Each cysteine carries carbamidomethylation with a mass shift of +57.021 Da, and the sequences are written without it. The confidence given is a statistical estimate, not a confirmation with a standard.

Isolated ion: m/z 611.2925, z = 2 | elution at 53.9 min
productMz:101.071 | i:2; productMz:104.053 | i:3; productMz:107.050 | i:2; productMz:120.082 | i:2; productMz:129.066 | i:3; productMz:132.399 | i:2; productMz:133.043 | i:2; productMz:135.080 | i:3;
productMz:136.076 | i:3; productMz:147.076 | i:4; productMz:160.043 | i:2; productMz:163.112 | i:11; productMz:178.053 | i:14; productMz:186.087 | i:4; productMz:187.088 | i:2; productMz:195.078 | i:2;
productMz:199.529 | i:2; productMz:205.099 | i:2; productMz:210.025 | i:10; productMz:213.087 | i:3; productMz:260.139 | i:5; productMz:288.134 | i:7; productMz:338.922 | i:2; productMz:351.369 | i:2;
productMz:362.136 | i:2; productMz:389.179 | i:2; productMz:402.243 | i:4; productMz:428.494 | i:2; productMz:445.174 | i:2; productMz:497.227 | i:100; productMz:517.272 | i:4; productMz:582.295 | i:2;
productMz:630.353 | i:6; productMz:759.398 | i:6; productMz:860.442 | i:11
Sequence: (ac)-STMTELDNLR (0.99)
Elemental formula: C49H84N14O20S; Monoisotopic mass: 1220.5707 Da; Precursor mass error: -0.2 ppm; Bond coverage: 5 of 9; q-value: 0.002; Residues whose order the peaks leave open: S1-M3, N8-R10
Marked peaks:
104.053	imm(M)
213.087	b2-H2O
362.136	b3
402.243	y3
445.174	b4-H2O
517.272	y4
630.353	y5
759.398	y6
860.442	y7

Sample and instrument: Proteolytic enzyme: trypsin. Tandem mass spectra were obtained on Q Exactive by means of HCD fragmentation.